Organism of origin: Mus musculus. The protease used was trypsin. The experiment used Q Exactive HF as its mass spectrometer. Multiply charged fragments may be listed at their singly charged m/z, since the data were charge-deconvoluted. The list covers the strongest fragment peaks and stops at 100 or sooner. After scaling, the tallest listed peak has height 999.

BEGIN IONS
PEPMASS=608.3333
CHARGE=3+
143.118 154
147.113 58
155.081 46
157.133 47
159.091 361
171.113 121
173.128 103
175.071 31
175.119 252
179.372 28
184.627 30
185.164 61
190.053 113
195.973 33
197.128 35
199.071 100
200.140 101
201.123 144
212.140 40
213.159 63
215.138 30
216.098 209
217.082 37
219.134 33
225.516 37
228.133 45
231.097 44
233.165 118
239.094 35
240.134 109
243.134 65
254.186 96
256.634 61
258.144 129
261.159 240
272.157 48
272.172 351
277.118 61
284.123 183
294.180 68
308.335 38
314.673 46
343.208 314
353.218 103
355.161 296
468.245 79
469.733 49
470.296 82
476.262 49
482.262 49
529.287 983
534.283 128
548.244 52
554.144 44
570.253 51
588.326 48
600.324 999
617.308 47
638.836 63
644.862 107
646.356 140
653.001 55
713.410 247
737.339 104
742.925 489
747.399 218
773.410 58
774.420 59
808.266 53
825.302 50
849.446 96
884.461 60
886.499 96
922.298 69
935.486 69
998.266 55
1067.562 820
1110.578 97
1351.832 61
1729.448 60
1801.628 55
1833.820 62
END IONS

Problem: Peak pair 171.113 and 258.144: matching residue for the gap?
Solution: The separation is 87.031, consistent with serine (S) at residue mass 87.032.

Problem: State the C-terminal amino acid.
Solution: R, that is, arginine.

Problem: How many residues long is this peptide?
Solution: 18 residues long.

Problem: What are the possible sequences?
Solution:
1. GLSLVSQAPGEALAWAPR: almost certain

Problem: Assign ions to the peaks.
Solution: a2 143.12, int(PG) 155.08, imm W 159.09, b2 171.11, int(LS-CO) 173.13, y1 175.12, int(LV-CO) 185.16, int(LS) 201.12, int(LV) 213.16, int(SQ) 216.10, b3-H2O 240.13, y4-NH3^2 256.63, b3 258.14, y2 272.17, int(PGE) 284.12, y3 343.21, b4-H2O 353.22, int(APGE) 355.16, int(PGEAL) 468.25, b5 470.30, y4 529.29, y10^2 534.28, y5 600.32, y6 713.41, y15-H2O^2 774.42, y10 1067.56, b12 1110.58

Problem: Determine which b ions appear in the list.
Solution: b2, b3, b5 and b12.

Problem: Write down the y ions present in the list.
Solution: y1, y2, y3, y4, y5, y6 and y10.

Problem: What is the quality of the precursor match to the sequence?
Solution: Against the calculated m/z of 608.3319, the error is +2.4 ppm.

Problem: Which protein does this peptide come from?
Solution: tRNA endonuclease ANKZF1 (Ankzf1, Q80UU1), residues 54 to 71.